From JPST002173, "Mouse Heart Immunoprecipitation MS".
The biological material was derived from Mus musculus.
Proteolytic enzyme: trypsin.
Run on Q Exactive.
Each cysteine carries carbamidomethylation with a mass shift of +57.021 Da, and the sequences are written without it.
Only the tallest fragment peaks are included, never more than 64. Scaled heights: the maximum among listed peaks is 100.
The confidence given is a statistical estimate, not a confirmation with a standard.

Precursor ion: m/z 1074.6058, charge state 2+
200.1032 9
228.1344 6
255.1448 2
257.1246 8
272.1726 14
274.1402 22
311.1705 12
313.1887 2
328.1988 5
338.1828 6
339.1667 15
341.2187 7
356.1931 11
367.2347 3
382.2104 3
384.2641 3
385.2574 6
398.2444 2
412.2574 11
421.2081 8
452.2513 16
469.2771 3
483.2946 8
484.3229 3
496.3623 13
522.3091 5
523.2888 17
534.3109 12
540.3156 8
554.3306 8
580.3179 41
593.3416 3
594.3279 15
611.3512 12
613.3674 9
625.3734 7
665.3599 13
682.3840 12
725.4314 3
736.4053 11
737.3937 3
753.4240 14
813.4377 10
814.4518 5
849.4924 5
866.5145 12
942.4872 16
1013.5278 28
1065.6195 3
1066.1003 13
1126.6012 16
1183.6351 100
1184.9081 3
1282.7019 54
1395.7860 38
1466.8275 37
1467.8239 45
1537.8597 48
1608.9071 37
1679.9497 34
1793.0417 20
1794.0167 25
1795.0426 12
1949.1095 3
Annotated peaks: y2 +PR (272.1726) | y3 +L (385.2574) | y4 +V (484.3229) | y5 +E (613.3674) | y7 +AE (813.4377) | y8 +E (942.4872) | y9 +A (1013.5278) | y10 +L (1126.6012) | y11 +G (1183.6351) | y12 +V (1282.7019) | y13 +L (1395.7860) | y14 +A (1466.8275) | y15 +A (1537.8597) | y16 +A (1608.9071) | y17 +A (1679.9497) | y20 +GVL (1949.1095) | b2 +QA (200.1032) | b3 +G (257.1246) | b4 +V (356.1931) | b5 +L (469.2771) | b6 +A (540.3156) | b7 +A (611.3512) | b8 +A (682.3840) | b9 +A (753.4240) | b10 +L (866.5145) | y2-NH3 (255.1448) | b4-H2O (338.1828) | b4-NH3 (339.1667) | b5-NH3 (452.2513) | b6-H2O (522.3091) | b6-NH3 (523.2888) | b7-H2O (593.3416) | b7-NH3 (594.3279) | b8-NH3 (665.3599) | b9-NH3 (736.4053) | b10-NH3 (849.4924) | a4 (328.1988) | a9 (725.4314) | parent-NH3 2+ (1066.1003) | internal-AGV (228.1344) | internal-AGVL (341.2187) | y7 13C (814.4518) | y14 13C (1467.8239)
Assignment: QAGVLAAAALVGLAEAEEVLPR (0.99)
PTMs: none | Theoretical neutral mass: 2147.1950 Da | Intensity explained: 77% | Cleavages seen: 18 of 21 | From protein: L-threonine aldolase (Tha1, Q6XPS7) | Residues: 275-296 | Organism: Mus musculus | Precursor neutral mass: 2147.197 Da